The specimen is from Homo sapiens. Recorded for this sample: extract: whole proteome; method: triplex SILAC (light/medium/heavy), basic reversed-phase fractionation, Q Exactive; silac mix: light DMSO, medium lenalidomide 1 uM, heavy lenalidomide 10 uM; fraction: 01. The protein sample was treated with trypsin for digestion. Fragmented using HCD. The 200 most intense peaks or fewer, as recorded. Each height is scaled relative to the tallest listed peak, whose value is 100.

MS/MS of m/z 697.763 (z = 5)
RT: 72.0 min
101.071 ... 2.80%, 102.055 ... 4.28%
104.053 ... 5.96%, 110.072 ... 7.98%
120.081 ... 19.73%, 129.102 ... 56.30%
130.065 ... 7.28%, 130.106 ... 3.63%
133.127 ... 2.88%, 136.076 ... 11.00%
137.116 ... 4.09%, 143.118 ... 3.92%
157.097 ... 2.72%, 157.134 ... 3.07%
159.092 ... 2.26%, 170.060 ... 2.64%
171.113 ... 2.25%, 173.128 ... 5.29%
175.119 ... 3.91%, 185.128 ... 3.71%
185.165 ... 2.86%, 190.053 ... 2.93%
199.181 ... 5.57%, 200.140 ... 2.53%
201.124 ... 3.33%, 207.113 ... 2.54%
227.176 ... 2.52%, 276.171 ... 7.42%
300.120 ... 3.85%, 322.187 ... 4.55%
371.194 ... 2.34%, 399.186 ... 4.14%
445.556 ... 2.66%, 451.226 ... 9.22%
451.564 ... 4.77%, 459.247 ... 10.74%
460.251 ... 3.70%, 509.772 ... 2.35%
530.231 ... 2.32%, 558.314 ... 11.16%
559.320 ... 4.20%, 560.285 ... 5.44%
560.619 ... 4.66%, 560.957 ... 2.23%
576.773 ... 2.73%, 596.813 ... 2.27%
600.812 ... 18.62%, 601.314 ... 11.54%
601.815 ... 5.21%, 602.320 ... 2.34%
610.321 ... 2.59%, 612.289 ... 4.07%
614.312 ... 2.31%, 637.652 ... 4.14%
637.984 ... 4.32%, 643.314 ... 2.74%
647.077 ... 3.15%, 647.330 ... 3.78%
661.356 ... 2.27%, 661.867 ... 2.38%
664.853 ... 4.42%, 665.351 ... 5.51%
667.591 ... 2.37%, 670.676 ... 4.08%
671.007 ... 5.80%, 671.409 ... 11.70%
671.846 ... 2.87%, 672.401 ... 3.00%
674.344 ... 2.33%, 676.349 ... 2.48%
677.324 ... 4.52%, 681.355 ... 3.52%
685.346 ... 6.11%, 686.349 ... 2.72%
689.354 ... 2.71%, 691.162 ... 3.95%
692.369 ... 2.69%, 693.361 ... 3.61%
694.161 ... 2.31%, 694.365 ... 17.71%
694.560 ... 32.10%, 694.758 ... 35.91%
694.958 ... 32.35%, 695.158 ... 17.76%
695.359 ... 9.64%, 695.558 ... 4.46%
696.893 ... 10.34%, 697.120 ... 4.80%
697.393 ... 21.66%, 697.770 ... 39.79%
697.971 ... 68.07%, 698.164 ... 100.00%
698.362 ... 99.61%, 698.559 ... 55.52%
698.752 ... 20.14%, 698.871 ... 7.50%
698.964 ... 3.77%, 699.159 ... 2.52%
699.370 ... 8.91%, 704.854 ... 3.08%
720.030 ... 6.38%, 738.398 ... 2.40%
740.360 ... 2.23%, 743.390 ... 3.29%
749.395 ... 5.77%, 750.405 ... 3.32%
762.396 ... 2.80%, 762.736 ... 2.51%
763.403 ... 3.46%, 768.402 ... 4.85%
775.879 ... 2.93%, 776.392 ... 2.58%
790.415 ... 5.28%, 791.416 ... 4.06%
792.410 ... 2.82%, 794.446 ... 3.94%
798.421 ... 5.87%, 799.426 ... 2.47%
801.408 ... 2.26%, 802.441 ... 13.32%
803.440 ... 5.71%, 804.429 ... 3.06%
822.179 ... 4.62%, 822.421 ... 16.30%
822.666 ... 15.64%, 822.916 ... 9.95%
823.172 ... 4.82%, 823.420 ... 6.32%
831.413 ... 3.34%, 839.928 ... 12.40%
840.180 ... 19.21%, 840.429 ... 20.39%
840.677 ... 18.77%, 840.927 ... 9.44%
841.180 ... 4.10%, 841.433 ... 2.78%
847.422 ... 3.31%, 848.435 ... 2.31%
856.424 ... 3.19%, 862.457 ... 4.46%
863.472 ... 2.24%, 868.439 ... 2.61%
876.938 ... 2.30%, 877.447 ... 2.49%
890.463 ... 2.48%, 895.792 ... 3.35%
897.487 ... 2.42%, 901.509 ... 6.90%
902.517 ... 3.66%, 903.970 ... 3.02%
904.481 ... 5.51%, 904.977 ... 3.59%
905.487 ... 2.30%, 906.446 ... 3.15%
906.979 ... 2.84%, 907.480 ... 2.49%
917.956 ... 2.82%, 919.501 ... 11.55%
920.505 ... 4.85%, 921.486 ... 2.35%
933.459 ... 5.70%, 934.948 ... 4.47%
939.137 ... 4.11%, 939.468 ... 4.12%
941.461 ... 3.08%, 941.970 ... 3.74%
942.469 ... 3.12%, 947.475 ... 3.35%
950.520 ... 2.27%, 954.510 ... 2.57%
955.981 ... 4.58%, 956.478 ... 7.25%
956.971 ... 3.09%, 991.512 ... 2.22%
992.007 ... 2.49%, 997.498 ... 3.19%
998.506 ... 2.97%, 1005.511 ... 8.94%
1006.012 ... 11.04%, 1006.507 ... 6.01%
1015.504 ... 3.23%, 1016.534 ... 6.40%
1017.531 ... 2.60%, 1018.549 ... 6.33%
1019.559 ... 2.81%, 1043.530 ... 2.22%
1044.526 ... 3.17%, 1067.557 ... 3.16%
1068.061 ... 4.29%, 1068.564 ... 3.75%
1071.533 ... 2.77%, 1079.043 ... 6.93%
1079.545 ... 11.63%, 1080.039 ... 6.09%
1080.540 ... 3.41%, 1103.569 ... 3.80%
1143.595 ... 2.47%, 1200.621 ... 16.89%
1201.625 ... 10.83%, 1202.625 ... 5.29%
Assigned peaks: 175.12 (y1 +R), 322.19 (y2 +F), 459.25 (y3 +H), 558.31 (y4 +V), 671.41 (y5 +L), 802.44 (y6 +M), 901.51 (y7 +V), 1016.53 (y8 +D), 1103.57 (y9 +S), 1200.62 (y10 +P), 600.81 (y10(2+)), 664.85 (y11(2+) +K), 738.40 (y12(2+) +F), 903.97 (y15(2+) +TMV), 674.34 (y17(3+) +VD), 1067.56 (y18(2+) +I), 991.51 (y26(3+)), 200.14 (b2 +KA), 676.35 (b13(2+)), 451.23 (b13(3+)), 839.93 (b16(2+) +IVD), 560.29 (b16(3+)), 890.46 (b17(2+) +T), 955.98 (b18(2+) +M), 637.65 (b18(3+)), 1005.51 (b19(2+) +V), 670.68 (b19(3+)), 1079.04 (b20(2+) +F), 762.40 (b21(3+) +K), 399.19 (b4-17), 610.32 (b12-17(2+)), 831.41 (b16-17(2+)), 694.16 (precursor-18(5+)), 694.37 (precursor-17(5+)), 300.12 (int PSD), 530.23 (int PSDVM), 643.31 (int PSDVML), 102.06 (Imm-E), 104.05 (Imm-M), 110.07 (Imm-H), 120.08 (Imm-F), 451.56 (b13(3+) M+1), 460.25 (y3 M+1), 559.32 (y4 M+1), 560.62 (b16(3+) M+1), 560.96 (b16(3+) M+2), 601.31 (y10(2+) M+1), 601.82 (y10(2+) M+2), 602.32 (y10(2+) M+3), 637.98 (b18(3+) M+1), 665.35 (y11(2+) M+1), 671.01 (b19(3+) M+1), 694.56 (precursor-17(5+) M+1), 694.76 (precursor-17(5+) M+2), 694.96 (precursor-17(5+) M+3), 762.74 (b21(3+) M+1), 803.44 (y6 M+1), 840.43 (b16(2+) M+1), 840.93 (b16(2+) M+2), 841.43 (b16(2+) M+3), 902.52 (y7 M+1), 956.48 (b18(2+) M+1), 956.97 (b18(2+) M+2), 1006.01 (b19(2+) M+1), 1006.51 (b19(2+) M+2), 1017.53 (y8 M+1), 1068.06 (y18(2+) M+1), 1068.56 (y18(2+) M+2), 1079.55 (b20(2+) M+1), 1080.04 (b20(2+) M+2), 1080.54 (b20(2+) M+3), 1201.63 (y10 M+1), 1202.63 (y10 M+2)
Putative peptide: KASEPAGGPRREDIVDTMVFKPSDVMLVHFR
Match confidence: 99%
Theoretical neutral mass: 3483.7755 Da; Bond coverage: 19 of 30; From protein: Ataxin-2-like protein (ATXN2L, Q8WWM7); Position in protein: 166-196; Taxon: Homo sapiens; Stretches of unproven order: K1-A2, S3-P5, A6-D13, V15-D16